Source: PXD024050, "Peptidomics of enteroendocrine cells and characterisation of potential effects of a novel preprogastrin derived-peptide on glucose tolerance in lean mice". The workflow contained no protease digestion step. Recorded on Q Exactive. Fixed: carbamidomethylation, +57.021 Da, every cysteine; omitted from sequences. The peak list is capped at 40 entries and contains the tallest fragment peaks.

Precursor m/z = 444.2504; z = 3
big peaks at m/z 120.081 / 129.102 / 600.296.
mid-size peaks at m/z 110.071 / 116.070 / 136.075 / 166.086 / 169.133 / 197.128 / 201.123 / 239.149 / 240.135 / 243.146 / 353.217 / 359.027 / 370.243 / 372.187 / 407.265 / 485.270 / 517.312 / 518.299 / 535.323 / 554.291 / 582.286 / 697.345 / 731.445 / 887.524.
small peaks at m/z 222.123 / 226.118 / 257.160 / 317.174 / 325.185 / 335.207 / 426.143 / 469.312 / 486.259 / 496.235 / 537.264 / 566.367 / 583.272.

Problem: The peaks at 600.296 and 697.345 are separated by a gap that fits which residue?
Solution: The distance between the peaks is 97.049, which fits the residue mass of proline (P), 97.053.

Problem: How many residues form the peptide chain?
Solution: Length: 11 residues.

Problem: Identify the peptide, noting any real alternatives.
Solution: NKELDPVQKLF - confident, 98%

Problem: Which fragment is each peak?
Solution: 120.08 = imm F | 166.09 = y1 | 226.12 = b2-NH3 | 243.15 = b2 | 325.19 = internal PVQ | 370.24 = internal QKL | 372.19 = b3 | 407.27 = y3 | 469.31 = internal VQKL | 485.27 = b4 | 517.31 = y4-H2O | 518.30 = y4-NH3 | 535.32 = y4 | 566.37 = internal PVQKL | 582.29 = b5-H2O | 583.27 = b5-NH3 | 600.30 = b5 | 697.35 = b6 | 731.45 = y6

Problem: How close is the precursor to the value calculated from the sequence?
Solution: The calculated value is m/z 444.2504, and the resulting error is +0.1 ppm.

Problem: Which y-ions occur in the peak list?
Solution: y1, y3, y4 and y6.